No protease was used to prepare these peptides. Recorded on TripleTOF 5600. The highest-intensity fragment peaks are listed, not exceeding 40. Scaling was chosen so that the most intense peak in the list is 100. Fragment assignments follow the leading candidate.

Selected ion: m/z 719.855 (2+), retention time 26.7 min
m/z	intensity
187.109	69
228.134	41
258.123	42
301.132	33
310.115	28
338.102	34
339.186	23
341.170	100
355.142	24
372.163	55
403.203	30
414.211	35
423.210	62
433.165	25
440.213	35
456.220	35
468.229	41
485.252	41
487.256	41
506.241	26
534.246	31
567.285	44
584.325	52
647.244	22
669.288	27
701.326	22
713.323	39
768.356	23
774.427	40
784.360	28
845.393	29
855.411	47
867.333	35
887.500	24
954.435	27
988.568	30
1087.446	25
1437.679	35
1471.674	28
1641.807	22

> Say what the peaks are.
[(187.109, "y2+ +PA"), (713.323, "y8+"), (784.360, "y9+ +A"), (954.435, "y11+ +VA"), (228.134, "b2+ +LN"), (414.211, "b3+ +W"), (485.252, "b4+ +A"), (584.325, "b5+ +V"), (468.229, "b4-NH3+"), (567.285, "b5-NH3+")]

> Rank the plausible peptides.
LNWAVAAGAEDPGPA [99%]

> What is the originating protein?
Adhesion G protein-coupled receptor E5 (ADGRE5, P48960), residues 383 to 397.

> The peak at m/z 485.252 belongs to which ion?
The signal at m/z 485.252 is annotated b4+: the first 4 residues (LNWA), charge 1+.

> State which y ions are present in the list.
y2, y8, y9 and y11.